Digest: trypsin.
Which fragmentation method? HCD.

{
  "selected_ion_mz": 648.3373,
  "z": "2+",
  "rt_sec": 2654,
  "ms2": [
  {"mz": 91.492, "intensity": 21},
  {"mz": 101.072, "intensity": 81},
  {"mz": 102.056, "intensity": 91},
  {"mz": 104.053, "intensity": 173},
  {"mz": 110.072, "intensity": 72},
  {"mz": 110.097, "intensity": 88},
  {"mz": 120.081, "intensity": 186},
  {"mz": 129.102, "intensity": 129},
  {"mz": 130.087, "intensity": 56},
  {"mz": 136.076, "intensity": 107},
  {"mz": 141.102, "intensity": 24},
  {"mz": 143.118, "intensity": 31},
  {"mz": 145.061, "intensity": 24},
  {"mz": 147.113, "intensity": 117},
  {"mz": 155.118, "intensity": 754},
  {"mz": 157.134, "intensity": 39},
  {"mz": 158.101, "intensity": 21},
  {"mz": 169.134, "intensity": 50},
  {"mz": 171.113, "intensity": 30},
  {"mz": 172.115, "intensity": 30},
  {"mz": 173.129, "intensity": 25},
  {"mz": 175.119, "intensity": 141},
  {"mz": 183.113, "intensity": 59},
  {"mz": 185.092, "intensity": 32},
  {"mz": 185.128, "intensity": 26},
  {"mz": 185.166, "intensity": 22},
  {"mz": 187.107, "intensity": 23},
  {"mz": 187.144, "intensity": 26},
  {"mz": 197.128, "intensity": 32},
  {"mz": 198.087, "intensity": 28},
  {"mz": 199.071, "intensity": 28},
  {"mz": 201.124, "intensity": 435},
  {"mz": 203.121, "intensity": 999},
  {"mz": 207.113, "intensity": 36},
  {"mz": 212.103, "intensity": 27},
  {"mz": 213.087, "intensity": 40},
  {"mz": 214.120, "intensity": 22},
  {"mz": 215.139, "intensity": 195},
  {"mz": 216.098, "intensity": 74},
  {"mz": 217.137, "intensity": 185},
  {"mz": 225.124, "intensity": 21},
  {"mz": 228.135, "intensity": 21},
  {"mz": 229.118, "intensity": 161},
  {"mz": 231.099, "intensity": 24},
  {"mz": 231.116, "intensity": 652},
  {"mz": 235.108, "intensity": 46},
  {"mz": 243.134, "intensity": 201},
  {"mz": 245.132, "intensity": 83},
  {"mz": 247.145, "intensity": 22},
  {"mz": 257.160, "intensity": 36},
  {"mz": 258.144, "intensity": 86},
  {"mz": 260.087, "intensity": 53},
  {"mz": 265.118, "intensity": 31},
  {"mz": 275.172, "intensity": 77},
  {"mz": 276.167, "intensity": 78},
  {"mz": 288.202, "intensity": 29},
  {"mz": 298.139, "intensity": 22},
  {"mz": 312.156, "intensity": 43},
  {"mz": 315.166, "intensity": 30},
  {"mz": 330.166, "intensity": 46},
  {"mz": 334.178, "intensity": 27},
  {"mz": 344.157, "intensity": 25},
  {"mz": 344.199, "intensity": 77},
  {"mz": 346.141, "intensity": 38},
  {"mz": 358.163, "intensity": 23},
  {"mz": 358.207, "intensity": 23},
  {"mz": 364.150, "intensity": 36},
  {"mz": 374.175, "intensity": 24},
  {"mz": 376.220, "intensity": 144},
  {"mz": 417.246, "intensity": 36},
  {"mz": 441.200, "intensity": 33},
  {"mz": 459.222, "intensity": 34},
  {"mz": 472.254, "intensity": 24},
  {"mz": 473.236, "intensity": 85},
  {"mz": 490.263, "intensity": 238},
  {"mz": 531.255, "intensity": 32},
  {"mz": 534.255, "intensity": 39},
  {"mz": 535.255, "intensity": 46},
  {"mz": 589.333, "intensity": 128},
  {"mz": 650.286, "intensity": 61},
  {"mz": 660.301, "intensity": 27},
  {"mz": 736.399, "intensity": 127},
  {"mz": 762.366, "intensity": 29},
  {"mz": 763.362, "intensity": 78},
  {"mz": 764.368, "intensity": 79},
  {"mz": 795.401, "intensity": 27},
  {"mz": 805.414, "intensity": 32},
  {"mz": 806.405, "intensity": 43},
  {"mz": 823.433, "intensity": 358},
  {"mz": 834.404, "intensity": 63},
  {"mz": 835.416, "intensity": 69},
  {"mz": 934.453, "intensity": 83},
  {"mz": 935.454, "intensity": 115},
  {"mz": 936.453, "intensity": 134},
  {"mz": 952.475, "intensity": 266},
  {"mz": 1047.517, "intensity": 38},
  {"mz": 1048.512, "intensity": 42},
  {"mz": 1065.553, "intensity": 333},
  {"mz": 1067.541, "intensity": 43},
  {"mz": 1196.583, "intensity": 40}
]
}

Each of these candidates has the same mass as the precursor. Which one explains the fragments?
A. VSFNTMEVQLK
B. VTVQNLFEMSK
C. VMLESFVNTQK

VMLESFVNTQK (C).

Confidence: 99%
Explained peaks:
* 101.072 = immonium Q
* 102.056 = immonium E
* 104.053 = immonium M
* 120.081 = immonium F
* 129.102 = y1-H2O
* 130.087 = y1-NH3
* 147.113 = y1
* 198.087 = int NT-H2O
* 203.121 = a2
* 207.113 = int SF-CO
* 214.120 = int VN
* 215.139 = int LE-CO
* 216.098 = int NT
* 217.137 = int ML-CO
* 225.124 = int LE-H2O
* 231.116 = b2
* 235.108 = int SF
* 243.134 = int LE
* 245.132 = int ML
* 247.145 = int FV
* 257.160 = y2-H2O
* 258.144 = y2-NH3
* 275.172 = y2
* 312.156 = int LES-H2O
* 315.166 = int VNT
* 330.166 = int LES
* 334.178 = int SFV
* 344.157 = int NTQ
* 344.199 = b3
* 346.141 = int ESF-H2O
* 358.207 = y3-H2O
* 364.150 = int ESF
* 374.175 = int MLE
* 376.220 = y3
* 472.254 = y4-H2O
* 490.263 = y4
* 589.333 = y5
* 736.399 = y6
* 805.414 = y7-H2O
* 806.405 = b7
* 823.433 = y7
* 934.453 = y8-H2O
* 935.454 = y8-NH3
* 936.453 = y8-NH3 isotope
* 952.475 = y8
* 1065.553 = y9